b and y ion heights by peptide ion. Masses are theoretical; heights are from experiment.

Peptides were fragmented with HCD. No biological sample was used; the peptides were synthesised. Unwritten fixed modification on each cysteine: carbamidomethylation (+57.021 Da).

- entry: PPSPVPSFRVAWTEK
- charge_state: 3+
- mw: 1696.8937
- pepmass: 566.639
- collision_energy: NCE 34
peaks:
147.113[23] = y1
195.113[11] = b2
276.155[8] = y2
282.145[16] = b3
377.203[9] = y3
478.266[7] = b5
483.264[2] = b9^2
562.298[2] = y9^2
563.282[4] = y4
568.317[4] = b11^2
610.825[100] = y10^2
634.320[3] = y5
660.359[9] = y11^2
661.356[9] = b12^2
662.351[2] = b7
708.885[66] = y12^2
711.880[9] = b13^2
733.388[3] = y6
752.401[45] = y13^2
776.401[13] = b14^2
800.928[35] = y14^2
889.489[2] = y7
1036.557[1] = y8
1123.589[4] = y9
1220.642[58] = y10
1319.711[3] = y11
1416.763[6] = y12
1503.795[2] = y13

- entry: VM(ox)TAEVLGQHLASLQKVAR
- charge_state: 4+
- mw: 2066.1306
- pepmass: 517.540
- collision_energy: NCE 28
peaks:
175.119[3] = y1
237.163[2] = y4^2
246.156[5] = y2
247.111[47] = b2
345.224[17] = y3
348.159[10] = b3
374.896[10] = y10^3
401.251[2] = y7^2
419.196[3] = b4
436.590[12] = y12^3
436.769[8] = y8^2
473.319[20] = y4
474.284[17] = y13^3
493.311[15] = y9^2
507.307[17] = y14^3
548.238[8] = b5
550.321[25] = y15^3
561.841[32] = y10^2
574.000[36] = y16^3
598.311[2] = b11^2
601.378[10] = y5
607.683[85] = y17^3
625.870[7] = y11^2
647.307[8] = b6
654.381[100] = y12^2
656.695[25] = y18^3
677.345[3] = b13^2
710.923[95] = y13^2
714.462[2] = y6
760.457[58] = y14^2
801.494[7] = y7
824.978[68] = y15^2
860.497[24] = y16^2
872.531[12] = y8
911.021[3] = y17^2
985.615[7] = y9
1122.674[3] = y10

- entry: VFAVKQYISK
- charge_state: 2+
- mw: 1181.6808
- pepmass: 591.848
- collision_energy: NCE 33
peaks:
147.113[54] = y1
234.145[86] = y2
247.144[91] = b2
318.181[62] = b3
347.229[12] = y3
383.727[12] = y6^2
417.250[12] = b4
433.261[15] = y7^2
468.779[36] = y8^2
510.292[19] = y4
542.313[70] = y9^2
638.351[38] = y5
673.403[8] = b6
766.446[75] = y6
836.466[16] = b7
865.514[44] = y7
936.551[100] = y8
1083.620[18] = y9